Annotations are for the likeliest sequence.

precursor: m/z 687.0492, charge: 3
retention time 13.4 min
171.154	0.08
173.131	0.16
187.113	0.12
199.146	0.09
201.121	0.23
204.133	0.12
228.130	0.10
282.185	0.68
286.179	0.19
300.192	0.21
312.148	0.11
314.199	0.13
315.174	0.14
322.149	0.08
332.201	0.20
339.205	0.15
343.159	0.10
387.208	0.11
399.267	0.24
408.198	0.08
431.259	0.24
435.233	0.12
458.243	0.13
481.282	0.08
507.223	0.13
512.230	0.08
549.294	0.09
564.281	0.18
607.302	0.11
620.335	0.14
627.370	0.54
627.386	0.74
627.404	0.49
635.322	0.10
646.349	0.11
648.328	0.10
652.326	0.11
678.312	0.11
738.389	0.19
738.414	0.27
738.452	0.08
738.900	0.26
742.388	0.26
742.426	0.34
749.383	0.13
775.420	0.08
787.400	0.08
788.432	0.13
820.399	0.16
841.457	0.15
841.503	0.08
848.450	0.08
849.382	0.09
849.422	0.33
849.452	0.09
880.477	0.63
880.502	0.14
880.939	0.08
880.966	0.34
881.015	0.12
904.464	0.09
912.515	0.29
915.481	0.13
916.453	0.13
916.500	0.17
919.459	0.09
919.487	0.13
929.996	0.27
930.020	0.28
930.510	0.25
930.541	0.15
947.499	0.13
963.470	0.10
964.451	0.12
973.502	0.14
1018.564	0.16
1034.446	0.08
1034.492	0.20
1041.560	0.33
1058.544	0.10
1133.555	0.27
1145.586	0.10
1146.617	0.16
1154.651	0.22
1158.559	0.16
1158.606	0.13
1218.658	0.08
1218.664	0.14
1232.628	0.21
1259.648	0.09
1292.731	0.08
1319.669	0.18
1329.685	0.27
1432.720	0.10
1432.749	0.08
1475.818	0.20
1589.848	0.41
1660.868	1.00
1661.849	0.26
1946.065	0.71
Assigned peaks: 173.131 = a2; 201.121 = b2; 204.133 = y2; 282.185 = b3-H2O; 286.179 = internal-SVV; 300.192 = b3; 314.199 = y6 2+; 322.149 = internal-PSH; 399.267 = b4; 431.259 = y4; 435.233 = internal-PSHL; 564.281 = internal-PSHLE; 620.335 = y18 3+; 627.386 = y6; 646.349 = y12 2+; 738.389 = y14 2+; 880.477 = y17 2+; 912.515 = y9; 919.487 = b18-H2O 2+; 929.996 = y18 2+; 973.502 = y19 2+; 1018.564 = b10; 1041.560 = y10; 1154.651 = y11; 1218.658 = b12; 1432.749 = b14; 1589.848 = y15; 1660.868 = y16; 1946.065 = y19
Peptide: ISVVANPSHLEAVDPVVQGK
ID confidence: 99%
Modifications: none | Precursor mass error: +7.2 ppm | Explained intensity: 43% | Bond coverage: 14 of 19 | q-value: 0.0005 | Protein: 2-oxoglutarate dehydrogenase, mitochondrial (A0A0K0E926) | Organism: Strongyloides stercoralis

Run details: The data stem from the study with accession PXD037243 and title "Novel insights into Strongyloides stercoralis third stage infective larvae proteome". Derived from Strongyloides stercoralis. The sample: material: infective third-stage larvae (iL3); time: 3 days agar plate culture; extract: RapiGest SF in TEAB lysate, tryptic digest. The digesting enzyme was trypsin. The mass spectrometer was TripleTOF 5600.